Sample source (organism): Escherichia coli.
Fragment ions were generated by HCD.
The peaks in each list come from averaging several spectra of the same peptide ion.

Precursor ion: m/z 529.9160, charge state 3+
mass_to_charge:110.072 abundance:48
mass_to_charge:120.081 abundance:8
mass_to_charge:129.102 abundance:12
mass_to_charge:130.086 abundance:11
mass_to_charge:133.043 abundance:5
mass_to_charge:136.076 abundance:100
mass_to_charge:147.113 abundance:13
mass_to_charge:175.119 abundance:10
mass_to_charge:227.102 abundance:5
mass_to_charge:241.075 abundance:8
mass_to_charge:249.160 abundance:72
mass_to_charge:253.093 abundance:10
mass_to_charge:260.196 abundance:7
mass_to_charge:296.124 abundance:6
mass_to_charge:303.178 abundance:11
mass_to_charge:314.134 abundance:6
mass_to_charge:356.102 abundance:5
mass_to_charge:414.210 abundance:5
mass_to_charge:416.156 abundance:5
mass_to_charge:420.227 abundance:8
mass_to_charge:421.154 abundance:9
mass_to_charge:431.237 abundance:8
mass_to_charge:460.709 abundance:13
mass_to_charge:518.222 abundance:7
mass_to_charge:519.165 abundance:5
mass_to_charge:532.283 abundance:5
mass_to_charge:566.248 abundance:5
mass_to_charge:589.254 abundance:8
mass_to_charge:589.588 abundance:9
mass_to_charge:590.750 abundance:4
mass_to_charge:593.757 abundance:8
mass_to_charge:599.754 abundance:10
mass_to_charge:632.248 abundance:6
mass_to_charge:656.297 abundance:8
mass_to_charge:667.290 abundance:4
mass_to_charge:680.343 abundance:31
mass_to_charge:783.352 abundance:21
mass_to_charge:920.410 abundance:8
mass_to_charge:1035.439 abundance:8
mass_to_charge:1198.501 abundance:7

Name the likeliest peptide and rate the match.
LYIYDHCPYC[Carbamidomethyl]LK, firm, 99%

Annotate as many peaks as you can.
136.076 → immonium Y
249.160 → a2
110.072 → immonium H
680.343 → y5
783.352 → y6
147.113 → y1
460.709 → y7++
129.102 → y1-H2O
130.086 → y1-NH3
599.754 → y9++
253.093 → int. DH
421.154 → int. PYC[Carbamidomethyl]
1035.439 → y8
420.227 → y3
920.410 → y7
241.075 → int. HC
656.297 → y10++
518.222 → y8++
260.196 → y2
1198.501 → y9
416.156 → int. YDH
133.043 → immonium C(cam)
519.165 → int. YDHC
356.102 → int. DHC
590.750 → y9-H2O++

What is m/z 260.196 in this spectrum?
At m/z 260.196 the ion is y2, which denotes the last 2 residues (LK), charge 1+.

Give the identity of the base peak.
The annotation at m/z 136.076 is immonium Y, which stands for the immonium ion of tyrosine.